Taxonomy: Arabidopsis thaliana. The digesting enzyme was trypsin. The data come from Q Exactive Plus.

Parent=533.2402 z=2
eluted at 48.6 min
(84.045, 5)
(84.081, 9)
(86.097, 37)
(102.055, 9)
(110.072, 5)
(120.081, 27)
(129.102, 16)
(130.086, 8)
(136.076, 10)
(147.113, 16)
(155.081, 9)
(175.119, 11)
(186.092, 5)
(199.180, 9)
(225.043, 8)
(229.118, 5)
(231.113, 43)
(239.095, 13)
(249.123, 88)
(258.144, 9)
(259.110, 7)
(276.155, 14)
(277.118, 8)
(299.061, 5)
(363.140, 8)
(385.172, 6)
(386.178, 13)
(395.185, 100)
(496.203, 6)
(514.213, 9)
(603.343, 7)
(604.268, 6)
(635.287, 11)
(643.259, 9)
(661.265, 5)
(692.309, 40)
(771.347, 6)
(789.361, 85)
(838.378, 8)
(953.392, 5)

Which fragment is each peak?
y1 +K = 147.113, y2 +E = 276.155, y5 +TEE = 635.287, y6 +G = 692.309, y7 +P = 789.361, y7 2+ = 395.185, b2 +EF = 277.118, y1-H2O = 129.102, y1-NH3 = 130.086, y2-H2O = 258.144, y7-H2O = 771.347, y7-H2O 2+ = 386.178, b2-H2O = 259.110, a1 = 102.055, a2 = 249.123, internal PG = 155.081, internal PGTE = 385.172, internal PGTEE = 514.213, internal PGTEEE = 643.259, Imm-E-H2O = 84.045, Imm-K-NH3 = 84.081, Imm-F = 120.081

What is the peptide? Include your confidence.
EFPGTEEEK
Confidence in the match: very high, 99%
Other candidates: n/a

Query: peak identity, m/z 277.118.
It is b2 at m/z 277.118: the first 2 residues (EF), charge 1+.